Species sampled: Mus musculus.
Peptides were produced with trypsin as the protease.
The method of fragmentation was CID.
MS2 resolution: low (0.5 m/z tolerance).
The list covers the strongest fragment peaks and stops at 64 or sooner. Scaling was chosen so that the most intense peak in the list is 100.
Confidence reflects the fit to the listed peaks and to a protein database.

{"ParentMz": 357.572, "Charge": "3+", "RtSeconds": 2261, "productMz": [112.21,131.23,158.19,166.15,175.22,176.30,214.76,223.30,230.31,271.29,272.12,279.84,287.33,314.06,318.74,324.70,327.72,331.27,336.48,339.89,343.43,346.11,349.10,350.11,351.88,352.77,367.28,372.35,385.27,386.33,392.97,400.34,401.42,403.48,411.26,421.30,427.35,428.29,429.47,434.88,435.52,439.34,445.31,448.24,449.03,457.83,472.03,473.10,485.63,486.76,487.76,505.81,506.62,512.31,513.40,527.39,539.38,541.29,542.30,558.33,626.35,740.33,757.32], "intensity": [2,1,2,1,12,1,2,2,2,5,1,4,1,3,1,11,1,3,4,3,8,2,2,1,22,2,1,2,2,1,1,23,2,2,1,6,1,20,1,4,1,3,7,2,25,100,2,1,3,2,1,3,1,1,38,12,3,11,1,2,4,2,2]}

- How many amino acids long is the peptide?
  Number of residues: 7.

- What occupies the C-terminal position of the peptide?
  Arginine [R].

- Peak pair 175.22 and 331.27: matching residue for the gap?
  The peaks are 156.05 apart, matching arginine (R) with residue mass 156.10.

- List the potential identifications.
  (+229.16)-GLLLNRR
P(correct): 0.99

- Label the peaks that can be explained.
  175.22 → y1
279.84 → y4++
331.27 → y2
336.48 → y5++
351.88 → p-H2O+++
400.34 → b2
401.42 → b2 M+1
428.29 → y3-NH3
429.47 → y3-NH3 M+1
445.31 → y3
449.03 → b6++
513.40 → b3
541.29 → y4-NH3
542.30 → y4-NH3 M+1
626.35 → b4

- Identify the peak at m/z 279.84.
  The peak at m/z 279.84 is the ion y4++, which here means the last 4 residues (LNRR), charge 2+.

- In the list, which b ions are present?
  b2, b3, b4 and b6.

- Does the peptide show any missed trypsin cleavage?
  Uncut after R6; total 1.

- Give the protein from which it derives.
  Peroxisomal membrane protein PEX14 (Pex14, Q9R0A0), residues 221 to 227.